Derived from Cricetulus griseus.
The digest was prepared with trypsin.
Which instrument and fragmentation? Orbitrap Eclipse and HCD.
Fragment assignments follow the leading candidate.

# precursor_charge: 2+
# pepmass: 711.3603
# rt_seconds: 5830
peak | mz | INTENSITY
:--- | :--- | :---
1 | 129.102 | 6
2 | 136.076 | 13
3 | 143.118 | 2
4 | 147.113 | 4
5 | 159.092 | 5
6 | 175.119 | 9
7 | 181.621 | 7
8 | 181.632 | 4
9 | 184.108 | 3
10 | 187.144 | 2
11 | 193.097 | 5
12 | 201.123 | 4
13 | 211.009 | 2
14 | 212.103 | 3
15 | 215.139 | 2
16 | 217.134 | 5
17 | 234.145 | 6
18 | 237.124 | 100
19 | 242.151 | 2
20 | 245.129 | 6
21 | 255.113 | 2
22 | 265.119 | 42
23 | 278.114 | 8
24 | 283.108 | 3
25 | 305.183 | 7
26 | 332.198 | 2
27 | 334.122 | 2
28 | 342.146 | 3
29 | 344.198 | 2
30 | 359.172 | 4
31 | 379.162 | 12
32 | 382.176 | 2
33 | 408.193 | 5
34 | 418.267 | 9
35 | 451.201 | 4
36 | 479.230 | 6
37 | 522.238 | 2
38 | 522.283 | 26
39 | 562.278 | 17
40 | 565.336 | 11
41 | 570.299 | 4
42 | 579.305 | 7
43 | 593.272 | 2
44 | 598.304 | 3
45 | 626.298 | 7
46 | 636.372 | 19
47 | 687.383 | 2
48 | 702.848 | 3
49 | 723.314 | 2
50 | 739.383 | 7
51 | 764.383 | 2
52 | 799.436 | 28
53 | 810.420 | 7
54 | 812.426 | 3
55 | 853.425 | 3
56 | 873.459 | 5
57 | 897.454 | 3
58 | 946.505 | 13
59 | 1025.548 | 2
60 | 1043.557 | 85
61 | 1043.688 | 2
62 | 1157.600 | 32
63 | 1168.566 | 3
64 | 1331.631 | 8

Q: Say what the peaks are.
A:
  237.124 a2
  1043.557 y9
  265.119 b2
  1157.600 y10
  799.436 y7
  522.283 y9^2
  636.372 y6
  136.076 imm Y
  946.505 y8
  379.162 b3
  565.336 y5
  418.267 y4
  278.114 int. YN
  305.183 y3
  579.305 y10^2
  739.383 int. PFYAFL
  626.298 int. PFYAF
  245.129 int. PF
  234.145 y2
  479.230 int. PFYA
  129.102 y1-H2O
  217.134 int. PF-CO
  408.193 int. PFY
  359.172 int. NPF
  570.299 y10-H2O^2
  147.113 y1
  184.108 int. NP-CO
  212.103 int. NP
  702.848 precursor-NH3^2
  1025.548 y9-H2O
  382.176 int. FYA
  332.198 int. AFL
  522.238 int. YNPF

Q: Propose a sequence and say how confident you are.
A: TYNPFYAFLASK - 99%

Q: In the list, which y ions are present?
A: y1, y2, y3, y4, y5, y6, y7, y8, y9 and y10.